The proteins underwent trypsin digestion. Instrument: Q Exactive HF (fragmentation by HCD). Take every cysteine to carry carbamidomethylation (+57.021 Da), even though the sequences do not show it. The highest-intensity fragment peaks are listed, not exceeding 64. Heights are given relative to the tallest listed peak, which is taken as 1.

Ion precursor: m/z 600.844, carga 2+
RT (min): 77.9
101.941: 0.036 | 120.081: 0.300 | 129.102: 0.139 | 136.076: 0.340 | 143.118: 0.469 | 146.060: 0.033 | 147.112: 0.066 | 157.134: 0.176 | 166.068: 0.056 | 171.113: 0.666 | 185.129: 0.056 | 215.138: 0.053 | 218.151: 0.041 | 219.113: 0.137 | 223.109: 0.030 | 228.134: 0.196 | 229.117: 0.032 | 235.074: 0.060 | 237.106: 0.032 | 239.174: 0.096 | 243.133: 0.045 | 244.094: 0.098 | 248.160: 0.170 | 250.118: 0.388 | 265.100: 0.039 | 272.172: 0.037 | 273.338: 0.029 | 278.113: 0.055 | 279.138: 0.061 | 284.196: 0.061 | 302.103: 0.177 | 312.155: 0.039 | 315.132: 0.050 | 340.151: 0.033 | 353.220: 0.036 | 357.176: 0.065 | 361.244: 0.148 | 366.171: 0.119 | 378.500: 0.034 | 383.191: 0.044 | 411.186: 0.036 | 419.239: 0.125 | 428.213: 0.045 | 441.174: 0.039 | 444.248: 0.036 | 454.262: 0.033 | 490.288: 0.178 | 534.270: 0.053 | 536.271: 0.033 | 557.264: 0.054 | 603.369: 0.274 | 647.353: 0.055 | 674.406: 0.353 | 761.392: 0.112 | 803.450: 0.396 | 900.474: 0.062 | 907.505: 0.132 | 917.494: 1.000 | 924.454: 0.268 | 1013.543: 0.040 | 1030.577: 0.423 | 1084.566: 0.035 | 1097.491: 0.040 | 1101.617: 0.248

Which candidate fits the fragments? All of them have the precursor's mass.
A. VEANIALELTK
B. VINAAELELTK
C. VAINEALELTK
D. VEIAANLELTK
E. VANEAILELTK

Choose C, VAINEALELTK.

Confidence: firm
Annotation: y1-H2O 129.102, a2 143.118, y1 147.112, AI-CO internal 157.134, b2 171.113, AI internal 185.129, LT internal 215.138, IN internal 228.134, LE internal 243.133, NE internal 244.094, y2 248.160, b3 284.196, INE internal 357.176, y3 361.244, AINE internal 428.213, y4 490.288, y5 603.369, y6 674.406, y7 803.450, y8-NH3 900.474, y8 917.494, y9-NH3 1013.543, y9 1030.577, y10 1101.617